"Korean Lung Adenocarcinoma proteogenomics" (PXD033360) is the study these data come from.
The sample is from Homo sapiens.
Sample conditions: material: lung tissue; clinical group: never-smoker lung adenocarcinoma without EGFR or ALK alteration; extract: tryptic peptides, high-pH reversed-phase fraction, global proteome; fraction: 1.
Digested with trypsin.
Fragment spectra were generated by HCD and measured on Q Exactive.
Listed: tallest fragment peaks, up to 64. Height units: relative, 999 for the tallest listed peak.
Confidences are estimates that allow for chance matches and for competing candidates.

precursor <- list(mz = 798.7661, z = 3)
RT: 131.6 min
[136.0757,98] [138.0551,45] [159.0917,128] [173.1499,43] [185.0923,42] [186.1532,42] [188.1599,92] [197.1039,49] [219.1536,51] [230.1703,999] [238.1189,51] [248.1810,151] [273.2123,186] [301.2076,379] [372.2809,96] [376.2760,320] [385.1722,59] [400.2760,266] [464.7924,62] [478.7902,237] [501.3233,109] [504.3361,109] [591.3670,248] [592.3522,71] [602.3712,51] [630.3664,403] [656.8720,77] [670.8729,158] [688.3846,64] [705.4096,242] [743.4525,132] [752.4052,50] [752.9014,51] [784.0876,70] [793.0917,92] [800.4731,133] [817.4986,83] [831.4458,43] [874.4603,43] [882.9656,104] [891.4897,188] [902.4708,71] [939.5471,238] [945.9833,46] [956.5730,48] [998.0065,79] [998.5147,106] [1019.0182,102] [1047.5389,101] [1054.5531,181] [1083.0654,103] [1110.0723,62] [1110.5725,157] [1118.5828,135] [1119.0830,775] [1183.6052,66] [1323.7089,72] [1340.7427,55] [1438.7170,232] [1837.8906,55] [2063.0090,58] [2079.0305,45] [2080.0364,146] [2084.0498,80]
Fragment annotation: y1 +K[TMT6plex] 376.28, y2 +Q 504.34, y3 +S 591.37, y4 +N 705.41, y5 +W 891.49, y6 +Y 1054.55, y7 +E 1183.61, y10 +P[Oxidation]AA 1438.72, y13^2 +LGR 882.97, y15^2 +TE 998.01, y16^2 +V 1047.54, b1 +[TMT6plex]-A 301.21, b2 +V 400.28, b3 +T 501.32, b4 +E 630.37, b5 +L 743.45, b6 +G 800.47, b7 +R 956.57, b7^2 478.79, b11 1340.74, b11^2 670.87, b12^2 +Y 752.41, b14^2 +WN 902.47, b15^2 +S 945.98, y4-NH3 688.38, y5-NH3 874.46, b7-NH3 939.55, b11-NH3 1323.71, a1 273.21, a2 372.28, a4 602.37, prec-NH3^3 793.09, internal-P[Oxidation]A 185.09, internal-P[Oxidation]AAE 385.17, Y immonium 136.08, W immonium 159.09, tag ion 230.17, b12^2 isotope 752.90, y15^2 isotope 998.51
Potential peptides:
1. [TMT6plex]-AVTELGRP[Oxidation]AAEYWNSQK[TMT6plex] (70%)
Precursor neutral mass: 2393.276 Da